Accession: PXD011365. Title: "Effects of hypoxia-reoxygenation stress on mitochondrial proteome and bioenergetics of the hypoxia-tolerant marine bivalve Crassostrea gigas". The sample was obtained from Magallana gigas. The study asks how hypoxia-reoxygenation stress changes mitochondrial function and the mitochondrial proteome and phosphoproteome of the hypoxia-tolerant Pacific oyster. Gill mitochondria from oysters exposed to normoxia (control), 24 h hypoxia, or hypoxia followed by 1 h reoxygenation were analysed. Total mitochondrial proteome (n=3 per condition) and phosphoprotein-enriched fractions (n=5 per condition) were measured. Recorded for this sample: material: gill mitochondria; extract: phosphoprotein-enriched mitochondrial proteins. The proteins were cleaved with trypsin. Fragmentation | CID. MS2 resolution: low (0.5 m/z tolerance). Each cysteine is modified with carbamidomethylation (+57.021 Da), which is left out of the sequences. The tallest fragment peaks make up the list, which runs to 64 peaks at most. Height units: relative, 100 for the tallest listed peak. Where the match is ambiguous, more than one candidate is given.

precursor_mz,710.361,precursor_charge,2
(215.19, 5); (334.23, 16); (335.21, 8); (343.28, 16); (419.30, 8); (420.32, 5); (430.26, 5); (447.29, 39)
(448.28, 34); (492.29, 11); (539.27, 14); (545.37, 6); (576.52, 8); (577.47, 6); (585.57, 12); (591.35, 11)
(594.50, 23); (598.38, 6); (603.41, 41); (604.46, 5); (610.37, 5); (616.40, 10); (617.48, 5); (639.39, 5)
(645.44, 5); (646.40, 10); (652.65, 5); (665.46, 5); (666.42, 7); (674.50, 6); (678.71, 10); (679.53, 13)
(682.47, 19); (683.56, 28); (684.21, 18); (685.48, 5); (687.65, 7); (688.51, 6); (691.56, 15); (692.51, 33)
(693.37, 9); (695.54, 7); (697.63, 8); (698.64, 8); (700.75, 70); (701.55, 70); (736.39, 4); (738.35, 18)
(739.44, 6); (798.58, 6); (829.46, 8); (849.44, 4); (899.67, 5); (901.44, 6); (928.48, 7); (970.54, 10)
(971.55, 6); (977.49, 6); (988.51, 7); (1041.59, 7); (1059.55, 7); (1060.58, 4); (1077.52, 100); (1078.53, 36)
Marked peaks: [(215.19, "b_2"), (343.28, "b_3"), (492.29, "y_4"), (539.27, "y_9^2+"), (591.35, "y_5"), (594.50, "y_10-H2O^2+"), (603.41, "y_10^2+"), (665.46, "b_6-NH3"), (682.47, "b_6"), (701.55, "prec-H2O^2+"), (738.35, "y_6"), (739.44, "y_6 M+1"), (829.46, "b_7"), (928.48, "b_8"), (1059.55, "y_9-H2O"), (1077.52, "y_9"), (1078.53, "y_9 M+1")]
Best candidate: DVQPELFVDTTR
Assignment confidence: secure
Elemental formula: C62H98N16O22 | Explained intensity: 44% | Cleavages seen: 5 of 11 | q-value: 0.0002 | Order not fixed by the main ion series: D1-V2, P4-L6, D9-R12